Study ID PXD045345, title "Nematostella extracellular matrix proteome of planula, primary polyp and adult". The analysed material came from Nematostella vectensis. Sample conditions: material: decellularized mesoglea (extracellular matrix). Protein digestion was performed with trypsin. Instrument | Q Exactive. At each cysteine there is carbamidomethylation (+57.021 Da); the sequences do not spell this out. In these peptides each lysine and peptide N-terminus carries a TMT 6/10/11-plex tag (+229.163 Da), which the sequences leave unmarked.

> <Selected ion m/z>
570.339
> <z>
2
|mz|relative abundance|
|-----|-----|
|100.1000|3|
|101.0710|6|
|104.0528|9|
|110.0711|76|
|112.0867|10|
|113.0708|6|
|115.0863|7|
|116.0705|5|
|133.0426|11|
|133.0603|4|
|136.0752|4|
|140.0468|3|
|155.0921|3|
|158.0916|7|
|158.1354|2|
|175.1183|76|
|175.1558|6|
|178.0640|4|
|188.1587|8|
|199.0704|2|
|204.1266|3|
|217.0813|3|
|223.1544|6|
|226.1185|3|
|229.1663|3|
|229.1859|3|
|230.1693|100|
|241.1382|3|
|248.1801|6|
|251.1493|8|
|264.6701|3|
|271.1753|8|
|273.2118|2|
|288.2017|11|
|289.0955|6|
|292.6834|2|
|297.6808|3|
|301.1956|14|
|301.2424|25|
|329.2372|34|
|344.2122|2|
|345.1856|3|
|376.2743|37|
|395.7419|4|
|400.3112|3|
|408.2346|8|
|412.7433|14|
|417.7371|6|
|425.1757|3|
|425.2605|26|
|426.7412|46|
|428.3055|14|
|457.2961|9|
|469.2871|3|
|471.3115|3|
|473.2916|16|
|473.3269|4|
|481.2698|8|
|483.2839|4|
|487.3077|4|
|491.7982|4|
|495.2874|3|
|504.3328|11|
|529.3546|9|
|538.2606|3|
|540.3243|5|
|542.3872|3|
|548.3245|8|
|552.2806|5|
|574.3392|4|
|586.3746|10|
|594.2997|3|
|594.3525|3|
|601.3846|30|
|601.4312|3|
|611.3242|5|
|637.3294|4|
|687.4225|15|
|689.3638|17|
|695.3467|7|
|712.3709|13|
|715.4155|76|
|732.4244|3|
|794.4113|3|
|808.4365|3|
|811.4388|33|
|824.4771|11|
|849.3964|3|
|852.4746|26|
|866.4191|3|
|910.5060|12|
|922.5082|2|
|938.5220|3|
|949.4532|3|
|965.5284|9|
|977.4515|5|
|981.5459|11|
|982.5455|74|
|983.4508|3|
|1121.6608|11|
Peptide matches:
  VVTGEHIR | firm
Formula: C47[13C]4H87N14[15N]O14
Theoretical neutral mass: 1138.6661 Da
Intensity explained: 58%
Cleavages seen: 7 of 7
From protein: Peptidase S1 domain-containing protein (NEMVEDRAFT_v1g170524, A7SGX1)
Protein's organism: Nematostella vectensis
Stretches of unproven order: none
Assigned peaks:
- imm H, 110.0711
- imm R-NH3, 112.0867
- y1-NH3, 158.0916
- y1, 175.1183
- int HI-CO, 223.1544
- tag ion, 230.1693
- int HI, 251.1493
- y2-NH3, 271.1753
- y2, 288.2017
- a1, 301.2424
- b1, 329.2372
- a2, 400.3112
- y3-NH3, 408.2346
- b6-H2O++, 417.7371
- int TGEH, 425.1757
- y3, 425.2605
- b6++, 426.7412
- b2, 428.3055
- b7++, 483.2839
- b3, 529.3546
- b4, 586.3746
- y5-NH3, 594.2997
- y5, 611.3242
- a5, 687.4225
- y6-NH3, 695.3467
- y6, 712.3709
- b5, 715.4155
- y7-NH3, 794.4113
- y7, 811.4388
- a6, 824.4771
- b6, 852.4746